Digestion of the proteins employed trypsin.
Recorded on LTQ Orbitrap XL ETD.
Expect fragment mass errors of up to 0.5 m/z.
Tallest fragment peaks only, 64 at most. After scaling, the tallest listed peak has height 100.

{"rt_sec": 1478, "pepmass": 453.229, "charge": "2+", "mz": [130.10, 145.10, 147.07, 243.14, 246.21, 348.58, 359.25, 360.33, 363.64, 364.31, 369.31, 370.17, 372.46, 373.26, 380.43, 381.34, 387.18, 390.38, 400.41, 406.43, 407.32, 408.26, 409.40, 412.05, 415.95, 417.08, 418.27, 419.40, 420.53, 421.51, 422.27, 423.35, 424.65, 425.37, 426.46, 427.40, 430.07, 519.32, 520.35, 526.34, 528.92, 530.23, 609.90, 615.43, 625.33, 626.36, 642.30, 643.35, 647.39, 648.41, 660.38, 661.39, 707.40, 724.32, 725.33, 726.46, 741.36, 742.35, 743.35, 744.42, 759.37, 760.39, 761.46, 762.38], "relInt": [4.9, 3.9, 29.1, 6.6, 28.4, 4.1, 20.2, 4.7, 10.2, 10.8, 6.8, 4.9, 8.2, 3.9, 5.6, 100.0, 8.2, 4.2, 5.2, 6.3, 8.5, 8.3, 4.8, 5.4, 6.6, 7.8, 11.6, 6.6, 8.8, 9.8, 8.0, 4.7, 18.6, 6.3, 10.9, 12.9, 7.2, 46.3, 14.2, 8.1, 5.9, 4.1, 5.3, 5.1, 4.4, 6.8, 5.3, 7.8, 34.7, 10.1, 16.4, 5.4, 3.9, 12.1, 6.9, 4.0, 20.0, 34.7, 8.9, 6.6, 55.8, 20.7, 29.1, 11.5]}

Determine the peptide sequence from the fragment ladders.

The precursor m/z of 453.229 at charge 2+ translates to a neutral mass of 904.443 Da.

The y series goes from the C-terminus, and its starting value is water plus a proton (19.018):
y1 147.07: +128.05 = K/Q
y2 246.21: +99.14 = V
y3 359.25: +113.04 = L/I
y4 519.32: +160.07 = C(+57.02)
y5 647.39: +128.07 = K/Q
y6 761.46: +114.07 = N
From the final y ion to the whole peptide (MH+): 143.99 = a gap that could be G + S

Reading the b ions from the N-terminus, with a proton (1.007) as the start:
b2 145.10: +144.09 = a gap that could be G + S
b4 387.18: +242.08 = a gap that could be E + L/I, or K/Q + N
b6 660.38: +273.20 = a gap that could be C(+57.02) + L/I, or S + W
b7 759.37: +98.99 = V
From the end of the b ladder to the whole peptide (MH+, less water): 128.07 = K/Q

These steps get as far as <gap 144.09>N(K/Q)C[Carbamidomethyl]LV(K/Q), leaving the gaps open. Mass does not tell L from I, so L stands for either.

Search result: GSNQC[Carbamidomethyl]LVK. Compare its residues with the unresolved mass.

- GS: calculated 144.053, observed 144.09
The whole peptide comes to 904.444 Da, against 904.443 measured.

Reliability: confident
Interpreted peaks: 130.10 [y1-NH3], 145.10 [b2], 147.07 [y1], 246.21 [y2], 359.25 [y3], 360.33 [y3 iso1], 381.34 [y6++], 387.18 [b4], 424.65 [y7++], 519.32 [y4], 520.35 [y4 iso1], 530.23 [b5-NH3], 642.30 [b6-H2O], 643.35 [b6-NH3], 647.39 [y5], 648.41 [y5 iso1], 660.38 [b6], 661.39 [b6 iso1], 741.36 [b7-H2O], 742.35 [b7-NH3], 743.35 [b7-NH3 iso1], 759.37 [b7], 760.39 [b7 iso1], 761.46 [y6], 762.38 [y6 iso1]